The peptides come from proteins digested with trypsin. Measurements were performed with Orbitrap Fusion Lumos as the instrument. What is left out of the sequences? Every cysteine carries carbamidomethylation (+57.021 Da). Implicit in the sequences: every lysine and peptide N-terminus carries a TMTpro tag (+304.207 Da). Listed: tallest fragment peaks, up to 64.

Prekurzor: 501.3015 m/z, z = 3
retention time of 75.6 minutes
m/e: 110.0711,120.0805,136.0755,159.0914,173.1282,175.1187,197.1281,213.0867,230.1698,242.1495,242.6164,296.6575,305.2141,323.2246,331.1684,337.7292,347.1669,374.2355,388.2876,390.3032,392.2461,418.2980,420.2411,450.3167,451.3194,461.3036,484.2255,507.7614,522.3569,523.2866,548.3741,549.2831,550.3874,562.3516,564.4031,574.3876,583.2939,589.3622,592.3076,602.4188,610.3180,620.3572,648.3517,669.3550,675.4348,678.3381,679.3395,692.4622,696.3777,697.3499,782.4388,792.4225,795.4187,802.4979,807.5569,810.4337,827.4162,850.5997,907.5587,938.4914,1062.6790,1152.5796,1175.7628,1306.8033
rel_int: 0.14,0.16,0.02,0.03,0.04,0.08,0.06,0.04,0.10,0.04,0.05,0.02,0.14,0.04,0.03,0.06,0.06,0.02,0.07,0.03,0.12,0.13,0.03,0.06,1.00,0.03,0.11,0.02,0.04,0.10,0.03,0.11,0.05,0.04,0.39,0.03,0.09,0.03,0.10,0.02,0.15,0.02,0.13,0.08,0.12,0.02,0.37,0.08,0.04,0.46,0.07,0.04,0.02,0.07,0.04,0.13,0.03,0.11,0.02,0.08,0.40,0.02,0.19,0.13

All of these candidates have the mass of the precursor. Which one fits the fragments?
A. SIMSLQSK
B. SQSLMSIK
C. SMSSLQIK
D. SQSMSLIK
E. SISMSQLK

C, that is, SMSSLQIK.

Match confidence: 99%
Peaks accounted for: 451.3194 is y1; 697.3499 is b4; 564.4031 is y2; 679.3395 is b4-H2O; 610.3180 is b3; 305.2141 is tag ion; 810.4337 is b5; 675.4348 is y3-NH3; 392.2461 is b1; 592.3076 is b3-H2O; 523.2866 is b2; 669.3550 is a4; 692.4622 is y3; 938.4914 is b6; 782.4388 is a5; 242.1495 is internal-LQ; 792.4225 is b5-H2O
Probable second peptide in the scan: LKPDIMIVHGDR/4 at m/z 501.30, with 175.1187 is y1; 347.1669 is y3; 484.2255 is y4; 583.2939 is y5; 696.3777 is y6; 827.4162 is y7; 850.5997 is b2; 1062.6790 is b4; 1152.5796 is y10; 1175.7628 is b5; 1306.8033 is b6